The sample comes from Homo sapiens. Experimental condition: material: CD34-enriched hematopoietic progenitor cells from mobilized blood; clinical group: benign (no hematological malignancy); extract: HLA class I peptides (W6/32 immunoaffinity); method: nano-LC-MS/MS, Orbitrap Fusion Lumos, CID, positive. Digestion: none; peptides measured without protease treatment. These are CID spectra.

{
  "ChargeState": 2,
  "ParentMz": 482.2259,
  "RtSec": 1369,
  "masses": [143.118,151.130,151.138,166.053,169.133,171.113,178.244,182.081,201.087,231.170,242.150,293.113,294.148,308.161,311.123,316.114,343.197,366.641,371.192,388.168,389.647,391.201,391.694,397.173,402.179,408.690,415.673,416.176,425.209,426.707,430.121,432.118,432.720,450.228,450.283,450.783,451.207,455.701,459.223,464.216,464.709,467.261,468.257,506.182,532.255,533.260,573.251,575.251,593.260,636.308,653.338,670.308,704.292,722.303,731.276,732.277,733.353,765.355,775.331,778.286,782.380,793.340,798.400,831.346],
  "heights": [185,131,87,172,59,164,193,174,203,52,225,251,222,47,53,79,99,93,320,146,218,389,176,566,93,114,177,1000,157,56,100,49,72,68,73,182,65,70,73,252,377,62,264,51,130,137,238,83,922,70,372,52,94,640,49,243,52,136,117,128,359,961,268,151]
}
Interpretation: GLAEDSPKM(ox), 0.99
Monoisotopic mass: 962.4379 Da
Error: -0.7 ppm
Explained intensity: 48%
Backbone bonds with an ion: 6 of 8
Protein match: E3 ubiquitin-protein ligase RNF213 (RNF213, Q63HN8)
Location: 2847-2855
Measured neutral mass: 962.437 Da
Fragment assignments: 166.053: y1, 294.148: y2, 391.201: y3, 593.260: y5, 722.303: y6, 793.340: y7, 397.173: y7²⁺, 171.113: b2, 242.150: b3, 371.192: b4, 573.251: b6, 670.308: b7, 798.400: b8, 575.251: y5-H2O, 704.292: y6-H2O, 775.331: y7-H2O, 388.168: y7-H2O²⁺, 143.118: a2, 343.197: a4, 450.228: prec-CH4SO²⁺, 201.087: internal AE, 316.114: internal AED